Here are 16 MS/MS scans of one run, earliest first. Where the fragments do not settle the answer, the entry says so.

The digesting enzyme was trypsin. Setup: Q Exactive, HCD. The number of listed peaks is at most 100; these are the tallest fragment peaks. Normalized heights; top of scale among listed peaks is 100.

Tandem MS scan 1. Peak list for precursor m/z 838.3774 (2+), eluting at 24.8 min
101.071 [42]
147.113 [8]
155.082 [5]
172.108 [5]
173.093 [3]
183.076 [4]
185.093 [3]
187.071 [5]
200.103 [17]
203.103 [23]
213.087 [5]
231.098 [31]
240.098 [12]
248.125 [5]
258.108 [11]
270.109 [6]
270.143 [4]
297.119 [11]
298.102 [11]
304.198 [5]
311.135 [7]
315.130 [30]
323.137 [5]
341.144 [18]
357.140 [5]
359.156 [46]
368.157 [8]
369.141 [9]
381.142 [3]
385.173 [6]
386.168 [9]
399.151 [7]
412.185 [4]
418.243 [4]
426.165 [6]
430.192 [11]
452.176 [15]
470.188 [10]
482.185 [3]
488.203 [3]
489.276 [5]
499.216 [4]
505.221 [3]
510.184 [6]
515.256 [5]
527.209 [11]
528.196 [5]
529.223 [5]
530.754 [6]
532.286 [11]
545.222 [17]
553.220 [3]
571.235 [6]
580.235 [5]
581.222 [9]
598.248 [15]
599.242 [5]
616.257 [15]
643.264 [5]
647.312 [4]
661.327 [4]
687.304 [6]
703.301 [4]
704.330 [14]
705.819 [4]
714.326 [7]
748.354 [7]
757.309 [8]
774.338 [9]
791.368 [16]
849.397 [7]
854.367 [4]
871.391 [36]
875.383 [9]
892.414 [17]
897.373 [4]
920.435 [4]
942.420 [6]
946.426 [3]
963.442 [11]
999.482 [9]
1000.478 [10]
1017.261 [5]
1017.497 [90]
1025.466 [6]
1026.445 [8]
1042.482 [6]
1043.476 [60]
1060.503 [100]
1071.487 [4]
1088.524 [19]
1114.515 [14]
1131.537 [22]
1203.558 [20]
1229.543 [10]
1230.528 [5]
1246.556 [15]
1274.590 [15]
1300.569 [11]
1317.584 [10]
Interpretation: TEQADAPATSGDNNR[Deamidated]K
Certainty: fair
Other possibilities: TEQADAPATSGDNN[Deamidated]RK, speculative
Peak annotations under the best match: 1060.503 y10 | 1043.476 y10-NH3 | 359.156 b3 | 101.071 immonium Q | 231.098 b2 | 315.130 int(QAD) | 203.103 a2 | 1131.537 y11 | 341.144 b3-H2O | 200.103 int(QA) | 545.222 b5 | 892.414 y8 | 791.368 y7 | 616.257 b6 | 1246.556 y12 | 598.248 b6-H2O | 704.330 y6 | 1114.515 y11-NH3 | 240.098 int(EQ-H2O) | 1300.569 y13-NH3 | 532.286 y4 | 258.108 int(EQ) | 430.192 b4 | 963.442 y9 | 527.209 b5-H2O | 1229.543 y12-NH3 | 875.383 y8-NH3 | 386.168 int(QADA) | 774.338 y7-NH3 | 147.113 y1 | 714.326 y14-H2O^2 | 530.754 y10^2 | 1042.482 y10-H2O | 687.304 y6-NH3 | 155.082 int(AT-H2O) | 187.071 int(AD) | 515.256 y4-NH3 | 304.198 y2 | 529.223 int(PATSGD) | 528.196 b5-NH3 | 213.087 b2-H2O | 172.108 int(QA-CO) | 418.243 y3 | 412.185 b4-H2O | 270.143 int(PAT) | 647.312 y5 | 173.093 int(AT) | 946.426 y9-NH3

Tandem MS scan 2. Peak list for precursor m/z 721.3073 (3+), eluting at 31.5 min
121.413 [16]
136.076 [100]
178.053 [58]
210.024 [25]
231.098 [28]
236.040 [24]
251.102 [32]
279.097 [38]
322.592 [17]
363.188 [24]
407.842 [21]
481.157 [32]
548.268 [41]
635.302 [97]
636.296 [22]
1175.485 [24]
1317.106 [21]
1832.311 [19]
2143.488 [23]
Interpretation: YDSDITEESDTN[Deamidated]RSGQSEK
Certainty: tentative
Other possibilities: YDSDITEESDTNRSGQSEK isolated at M+1, speculative; YDSDITEESDTNRSGQ[Deamidated]SEK, speculative
Peak annotations under the best match: 136.076 immonium Y | 635.302 y6 | 548.268 y5 | 279.097 b2 | 481.157 b4 | 251.102 a2 | 231.098 int(TE) | 363.188 y3

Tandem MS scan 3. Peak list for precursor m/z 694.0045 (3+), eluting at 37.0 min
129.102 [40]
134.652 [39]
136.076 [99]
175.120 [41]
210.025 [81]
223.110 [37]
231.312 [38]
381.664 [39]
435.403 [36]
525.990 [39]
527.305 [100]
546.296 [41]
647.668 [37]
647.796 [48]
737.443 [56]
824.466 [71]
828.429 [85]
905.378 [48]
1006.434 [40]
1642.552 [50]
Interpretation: RR[Deamidated]NVPISYSTDEDEIER
Certainty: good
Other possibilities: R[Deamidated]RNVPISYSTDEDEIER, speculative
PTMs: citrullination on R2
Molecular formula: C86H138N26O34
Peak annotations under the best match: 527.305 b4 | 136.076 immonium Y | 824.466 b7 | 737.443 b6 | 905.378 y7 | 175.120 y1 | 546.296 y4 | 1006.434 y8

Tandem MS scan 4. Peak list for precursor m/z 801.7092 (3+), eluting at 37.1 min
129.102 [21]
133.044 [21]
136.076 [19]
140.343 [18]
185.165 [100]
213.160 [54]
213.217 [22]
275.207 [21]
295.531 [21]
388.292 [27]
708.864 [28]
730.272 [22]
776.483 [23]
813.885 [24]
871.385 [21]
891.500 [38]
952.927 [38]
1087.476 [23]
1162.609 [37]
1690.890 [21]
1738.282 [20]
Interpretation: VIERYDC[Carbamidomethyl]SGC[Carbamidomethyl]GDVDTSTVIKK isolated at M+1
Certainty: good
PTMs: carbamidomethylation on C7 and carbamidomethylation on C10
Molecular formula: C99H164N28O37S2
Peak annotations: 185.165 a2 | 213.160 b2 | 952.927 y17^2 | 891.500 y8 | 1162.609 y11 | 388.292 y3 | 813.885 y15^2 | 776.483 y7 | 275.207 y2 | 871.385 y16^2 | 129.102 y1-H2O | 133.044 immonium C(cam) | 136.076 immonium Y

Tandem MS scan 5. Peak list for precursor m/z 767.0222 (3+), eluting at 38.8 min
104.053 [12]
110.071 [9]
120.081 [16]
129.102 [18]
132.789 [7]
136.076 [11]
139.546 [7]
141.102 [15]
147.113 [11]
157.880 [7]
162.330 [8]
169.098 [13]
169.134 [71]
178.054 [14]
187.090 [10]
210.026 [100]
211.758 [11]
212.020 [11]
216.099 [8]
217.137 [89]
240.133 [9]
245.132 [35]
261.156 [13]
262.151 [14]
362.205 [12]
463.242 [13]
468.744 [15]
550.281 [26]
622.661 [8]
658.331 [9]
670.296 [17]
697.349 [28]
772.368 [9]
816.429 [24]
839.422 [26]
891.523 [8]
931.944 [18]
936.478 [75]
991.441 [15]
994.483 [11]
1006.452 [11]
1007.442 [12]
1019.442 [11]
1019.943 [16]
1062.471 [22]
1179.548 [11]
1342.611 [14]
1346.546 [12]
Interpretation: IMMETGHRYN[Deamidated]EPAAFSTTNK
Certainty: fair
Other possibilities: IMMETGHRYNEPAAFSTTNK isolated at M+1, speculative
Peak annotations under the best match: 217.137 a2 | 936.478 y9 | 245.132 b2 | 697.349 y6 | 839.422 y8 | 550.281 y5 | 129.102 y1-H2O | 120.081 immonium F | 1019.943 b18^2 | 141.102 int(PA-CO) | 468.744 y9^2 | 463.242 y4 | 169.098 int(PA) | 261.156 y2 | 1346.546 b11-NH3 | 104.053 immonium M | 362.205 y3 | 136.076 immonium Y | 1019.442 y18-NH3^2 | 147.113 y1 | 240.133 int(PAA) | 110.071 immonium H | 216.099 int(TN)

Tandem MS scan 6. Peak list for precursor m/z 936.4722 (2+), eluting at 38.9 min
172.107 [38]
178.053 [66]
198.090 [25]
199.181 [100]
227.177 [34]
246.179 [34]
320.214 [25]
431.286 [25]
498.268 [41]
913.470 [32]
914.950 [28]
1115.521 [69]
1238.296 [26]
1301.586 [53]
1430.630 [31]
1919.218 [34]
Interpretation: LIGREWSDSTVQHDVK isolated at M+2
Certainty: good
PTMs: none
Molecular formula: C81H128N24O27
Peak annotations: 199.181 a2 | 1115.521 y10 | 1301.586 y11 | 498.268 y4 | 227.177 b2 | 246.179 y2 | 913.470 y8 | 1430.630 y12

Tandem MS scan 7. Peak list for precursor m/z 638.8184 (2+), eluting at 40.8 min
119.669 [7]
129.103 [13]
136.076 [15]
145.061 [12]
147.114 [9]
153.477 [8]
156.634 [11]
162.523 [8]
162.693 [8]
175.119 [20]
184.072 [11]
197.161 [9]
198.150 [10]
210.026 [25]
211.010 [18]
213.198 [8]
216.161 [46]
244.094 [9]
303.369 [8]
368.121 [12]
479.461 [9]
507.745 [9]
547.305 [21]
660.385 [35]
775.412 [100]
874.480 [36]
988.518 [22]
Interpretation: GSGSNVDLC[Carbamidomethyl]VIR
Certainty: firm
PTMs: carbamidomethylation on C9
Molecular formula: C51H89N17O19S
Peak annotations: 775.412 y6 | 874.480 y7 | 660.385 y5 | 988.518 y8 | 547.305 y4 | 175.119 y1 | 145.061 b2 | 184.072 b3-H2O

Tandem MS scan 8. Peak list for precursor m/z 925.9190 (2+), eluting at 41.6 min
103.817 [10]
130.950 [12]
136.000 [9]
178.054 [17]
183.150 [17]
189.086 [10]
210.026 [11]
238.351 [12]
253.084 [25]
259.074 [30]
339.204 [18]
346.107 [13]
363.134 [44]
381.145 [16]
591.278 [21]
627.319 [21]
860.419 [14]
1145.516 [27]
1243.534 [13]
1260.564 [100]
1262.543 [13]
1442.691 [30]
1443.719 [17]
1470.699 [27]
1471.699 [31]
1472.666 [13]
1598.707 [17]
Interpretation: RNLQDNFQEDPIQM[Oxidation]S
Certainty: good
PTMs: oxidation on M14
Molecular formula: C76H119N23O29S
Organism: Homo sapiens
Peak annotations: 1260.564 b10 | 363.134 y3-H2O | 1471.699 b12 13C | 1442.691 a12 | 1145.516 b9 | 1470.699 b12 | 253.084 y2 | 627.319 b5 | 591.278 y5 | 339.204 int(PIQ) | 381.145 y3 | 1243.534 b10-NH3 | 189.086 y2-CH4SO

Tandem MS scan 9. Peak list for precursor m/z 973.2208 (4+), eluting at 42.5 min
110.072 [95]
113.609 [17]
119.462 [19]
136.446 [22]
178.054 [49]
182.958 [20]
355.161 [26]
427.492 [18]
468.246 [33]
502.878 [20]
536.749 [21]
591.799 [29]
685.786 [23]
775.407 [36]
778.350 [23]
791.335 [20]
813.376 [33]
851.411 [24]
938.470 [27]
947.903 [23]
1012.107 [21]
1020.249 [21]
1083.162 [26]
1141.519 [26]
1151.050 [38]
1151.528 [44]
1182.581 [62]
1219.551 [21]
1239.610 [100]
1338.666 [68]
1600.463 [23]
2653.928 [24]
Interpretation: LPEQPQQQQGGGQQQDHDTTVHIVGPFYSVQSAQR isolated at M+1
Certainty: tentative
Peak annotations: 1239.610 y11 | 110.072 immonium H | 1182.581 y10 | 775.407 y7 | 468.246 b4 | 813.376 b22^3 | 591.799 y10^2 | 938.470 y8 | 355.161 int(PEQ) | 1219.551 b22^2

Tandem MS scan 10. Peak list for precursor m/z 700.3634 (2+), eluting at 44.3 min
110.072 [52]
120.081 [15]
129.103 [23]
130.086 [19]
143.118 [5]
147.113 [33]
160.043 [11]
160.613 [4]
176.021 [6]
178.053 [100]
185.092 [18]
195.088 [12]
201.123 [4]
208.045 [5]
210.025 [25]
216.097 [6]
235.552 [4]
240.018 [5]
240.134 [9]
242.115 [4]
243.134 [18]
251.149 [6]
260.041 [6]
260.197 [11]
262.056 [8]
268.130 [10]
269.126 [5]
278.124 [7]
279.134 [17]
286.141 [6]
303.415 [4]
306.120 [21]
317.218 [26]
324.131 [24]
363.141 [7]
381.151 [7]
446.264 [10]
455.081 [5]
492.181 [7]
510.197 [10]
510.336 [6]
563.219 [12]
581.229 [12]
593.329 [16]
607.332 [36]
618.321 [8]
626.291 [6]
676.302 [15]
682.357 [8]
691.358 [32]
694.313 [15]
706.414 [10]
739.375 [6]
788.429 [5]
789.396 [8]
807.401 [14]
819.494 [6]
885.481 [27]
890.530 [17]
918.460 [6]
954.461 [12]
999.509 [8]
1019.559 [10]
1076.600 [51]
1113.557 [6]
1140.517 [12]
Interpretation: EGHGEALLFEGIK
Certainty: firm
PTMs: none
Molecular formula: C63H98N16O20
Organism: Homo sapiens
Peak annotations: 110.072 immonium H | 1076.600 y10 | 607.332 y11^2 | 147.113 y1 | 691.358 precursor-H2O^2 | 317.218 y3 | 324.131 b3 | 129.103 y1-H2O | 306.120 b3-H2O | 130.086 y1-NH3 | 890.530 y8 | 593.329 y5 | 120.081 immonium F | 676.302 b7-H2O | 694.313 b7 | 807.401 b8 | 581.229 b6 | 1140.517 b11 | 195.088 int(GH) | 563.219 b6-H2O | 954.461 b9 | 260.197 y2 | 1019.559 y9 | 706.414 y6 | 446.264 y4 | 510.197 b5 | 789.396 b8-H2O | 363.141 b4-H2O | 492.181 b5-H2O | 381.151 b4 | 819.494 y7

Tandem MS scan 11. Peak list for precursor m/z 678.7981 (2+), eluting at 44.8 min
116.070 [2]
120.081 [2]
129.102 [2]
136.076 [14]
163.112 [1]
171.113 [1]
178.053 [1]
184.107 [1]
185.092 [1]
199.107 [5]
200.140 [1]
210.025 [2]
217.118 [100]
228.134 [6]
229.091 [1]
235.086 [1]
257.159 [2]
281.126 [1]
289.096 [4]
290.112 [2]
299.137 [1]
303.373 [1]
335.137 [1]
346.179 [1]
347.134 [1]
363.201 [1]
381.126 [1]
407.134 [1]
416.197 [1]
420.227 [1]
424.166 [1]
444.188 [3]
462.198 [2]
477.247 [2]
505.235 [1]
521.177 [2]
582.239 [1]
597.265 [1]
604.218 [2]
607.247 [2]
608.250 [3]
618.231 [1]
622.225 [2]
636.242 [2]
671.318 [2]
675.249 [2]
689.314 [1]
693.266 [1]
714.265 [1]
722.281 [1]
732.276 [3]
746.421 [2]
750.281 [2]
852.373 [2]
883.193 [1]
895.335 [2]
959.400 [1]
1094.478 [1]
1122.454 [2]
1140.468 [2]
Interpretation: GGLYGGPSYC[Carbamidomethyl]GAPT
Certainty: fair
Peak annotations: 217.118 y2 | 136.076 immonium Y | 228.134 b3 | 199.107 y2-H2O | 289.096 int(C[Carbamidomethyl]GA) | 1122.454 b12-H2O | 852.373 b9 | 636.242 int(PSYC[Carbamidomethyl]GA) | 671.318 b8-H2O | 1140.468 b12 | 200.140 a3 | 505.235 b6 | 185.092 int(PS) | 689.314 b8 | 171.113 int(GL)

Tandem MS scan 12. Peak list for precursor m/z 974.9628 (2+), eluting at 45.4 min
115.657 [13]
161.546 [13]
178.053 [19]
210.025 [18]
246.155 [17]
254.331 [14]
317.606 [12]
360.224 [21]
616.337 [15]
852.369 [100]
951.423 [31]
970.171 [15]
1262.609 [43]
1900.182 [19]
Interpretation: AAGTRDN[Deamidated]PTLVPSC[Carbamidomethyl]FDAR
Certainty: tentative
Peak annotations: 852.369 y7 | 1262.609 y11 | 951.423 y8 | 246.155 y2

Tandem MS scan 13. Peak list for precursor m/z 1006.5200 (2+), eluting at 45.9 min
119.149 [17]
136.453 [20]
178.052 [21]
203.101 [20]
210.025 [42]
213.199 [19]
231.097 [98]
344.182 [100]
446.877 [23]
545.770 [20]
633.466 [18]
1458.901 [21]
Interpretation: not identified

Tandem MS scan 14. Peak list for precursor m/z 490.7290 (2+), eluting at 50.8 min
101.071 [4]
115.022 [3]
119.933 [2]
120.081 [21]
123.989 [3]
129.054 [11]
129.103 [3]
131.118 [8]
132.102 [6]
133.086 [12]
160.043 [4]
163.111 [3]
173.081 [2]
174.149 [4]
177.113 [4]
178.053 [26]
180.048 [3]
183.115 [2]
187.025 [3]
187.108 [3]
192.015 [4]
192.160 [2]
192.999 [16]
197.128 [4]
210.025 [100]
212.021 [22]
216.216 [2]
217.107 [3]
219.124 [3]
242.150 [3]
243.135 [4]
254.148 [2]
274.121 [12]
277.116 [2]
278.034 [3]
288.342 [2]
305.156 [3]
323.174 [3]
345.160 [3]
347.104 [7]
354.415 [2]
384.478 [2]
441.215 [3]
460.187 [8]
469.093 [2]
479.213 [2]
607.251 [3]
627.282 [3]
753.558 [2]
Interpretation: LC[Carbamidomethyl]ADFNQI
Certainty: fair
Peak annotations: 120.081 immonium F | 274.121 b2 | 460.187 b4 | 132.102 y1 | 243.135 y2-NH3 | 101.071 immonium Q | 345.160 b3 | 242.150 y2-H2O | 607.251 b5

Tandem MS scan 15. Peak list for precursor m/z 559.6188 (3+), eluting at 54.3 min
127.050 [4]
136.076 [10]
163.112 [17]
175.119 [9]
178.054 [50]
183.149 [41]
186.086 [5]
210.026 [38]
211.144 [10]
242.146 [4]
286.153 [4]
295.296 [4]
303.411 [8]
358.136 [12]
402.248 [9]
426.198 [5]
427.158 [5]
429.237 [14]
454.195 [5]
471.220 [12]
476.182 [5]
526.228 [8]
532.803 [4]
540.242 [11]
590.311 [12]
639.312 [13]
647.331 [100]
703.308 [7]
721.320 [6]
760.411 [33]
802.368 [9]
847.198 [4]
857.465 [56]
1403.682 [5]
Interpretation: N[Deamidated]GGQIYSVPIGGMVQR
Certainty: good
PTMs: deamidation on N1
Molecular formula: C72H117N21O23S
Peak annotations: 647.331 y6 | 857.465 y8 | 183.149 int(PI-CO) | 760.411 y7 | 429.237 y8^2 | 590.311 y5 | 358.136 b4 | 471.220 b5 | 136.076 immonium Y | 211.144 int(PI) | 802.368 b8-H2O | 402.248 y3 | 175.119 y1 | 703.308 b7-H2O | 721.320 b7 | 454.195 b5-NH3 | 186.086 int(GQ) | 286.153 y2-NH3

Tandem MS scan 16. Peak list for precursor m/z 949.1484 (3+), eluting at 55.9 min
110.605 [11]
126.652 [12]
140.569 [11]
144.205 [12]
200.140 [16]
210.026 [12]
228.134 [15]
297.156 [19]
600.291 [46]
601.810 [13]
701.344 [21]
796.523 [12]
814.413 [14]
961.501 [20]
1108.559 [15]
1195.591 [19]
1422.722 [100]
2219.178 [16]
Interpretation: IAEYDALFIRETTNVADHTYRFAK isolated at M+1
Certainty: tentative
Peak annotations: 1422.722 b12 | 961.501 y16^2 | 200.140 y2-H2O | 1108.559 y9